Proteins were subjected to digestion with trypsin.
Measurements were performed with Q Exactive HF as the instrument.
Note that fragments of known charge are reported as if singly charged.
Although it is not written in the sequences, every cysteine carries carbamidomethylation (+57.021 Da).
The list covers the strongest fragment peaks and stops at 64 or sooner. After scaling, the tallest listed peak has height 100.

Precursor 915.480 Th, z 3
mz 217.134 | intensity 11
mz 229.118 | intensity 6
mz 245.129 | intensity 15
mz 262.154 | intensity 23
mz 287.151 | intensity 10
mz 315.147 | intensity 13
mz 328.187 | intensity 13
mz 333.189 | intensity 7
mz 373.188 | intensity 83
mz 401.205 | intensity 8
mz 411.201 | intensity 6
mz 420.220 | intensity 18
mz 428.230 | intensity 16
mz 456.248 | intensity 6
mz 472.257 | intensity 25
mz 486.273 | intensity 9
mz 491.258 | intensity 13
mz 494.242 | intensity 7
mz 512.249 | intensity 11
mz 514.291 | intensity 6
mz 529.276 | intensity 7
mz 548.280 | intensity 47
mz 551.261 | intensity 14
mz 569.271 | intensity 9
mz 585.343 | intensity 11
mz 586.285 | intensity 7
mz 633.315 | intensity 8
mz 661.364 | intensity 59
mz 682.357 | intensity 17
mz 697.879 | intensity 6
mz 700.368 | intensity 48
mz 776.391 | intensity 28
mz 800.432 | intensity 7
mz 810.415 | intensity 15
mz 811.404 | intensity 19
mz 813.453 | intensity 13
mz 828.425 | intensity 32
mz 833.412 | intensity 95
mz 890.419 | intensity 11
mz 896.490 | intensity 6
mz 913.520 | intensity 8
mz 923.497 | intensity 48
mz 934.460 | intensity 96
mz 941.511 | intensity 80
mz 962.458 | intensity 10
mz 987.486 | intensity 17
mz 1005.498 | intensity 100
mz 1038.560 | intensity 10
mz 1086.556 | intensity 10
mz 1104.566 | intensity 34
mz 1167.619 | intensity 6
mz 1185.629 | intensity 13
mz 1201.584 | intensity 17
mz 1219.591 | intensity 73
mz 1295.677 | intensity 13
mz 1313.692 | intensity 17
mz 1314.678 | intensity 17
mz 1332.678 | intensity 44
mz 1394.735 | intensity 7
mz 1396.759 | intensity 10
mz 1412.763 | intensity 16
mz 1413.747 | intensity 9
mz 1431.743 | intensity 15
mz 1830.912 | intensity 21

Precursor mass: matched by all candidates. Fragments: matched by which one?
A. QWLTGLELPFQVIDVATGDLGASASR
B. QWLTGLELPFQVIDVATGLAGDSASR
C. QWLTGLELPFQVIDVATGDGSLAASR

Candidate A: QWLTGLELPFQVIDVATGDLGASASR.

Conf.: confident
Interpreted peaks:
  262.154 y2
  333.189 y3
  420.220 y4
  491.258 y5
  548.280 y6
  661.364 y7
  776.391 y8
  833.412 y9
  934.460 y10
  1005.498 y11
  1104.566 y12
  1219.591 y13
  1332.678 y14
  1431.743 y15
  315.147 b2
  428.230 b3
  529.276 b4
  828.425 b7
  941.511 b8
  1038.560 b9
  1185.629 b10
  1313.692 b11
  1412.763 b12
  987.486 y11-H2O
  494.242 y11-H2O++
  1086.556 y12-H2O
  1201.584 y13-H2O
  1314.678 y14-H2O
  1413.747 y15-H2O
  411.201 b3-NH3
  512.249 b4-NH3
  569.271 b5-NH3
  682.357 b6-NH3
  810.415 b7-H2O
  811.404 b7-NH3
  923.497 b8-H2O
  1167.619 b10-H2O
  1295.677 b11-H2O
  287.151 a2
  800.432 a7
  913.520 a8
  217.134 int(PF-CO)
  229.118 int(ID)
  245.129 int(PF)
  328.187 int(VID)
  373.188 int(PFQ)
  401.205 int(TGLE)
  456.248 int(QVID)
  472.257 int(PFQV)
  486.273 int(LPFQ)
  585.343 int(PFQVI)
  700.368 int(PFQVID)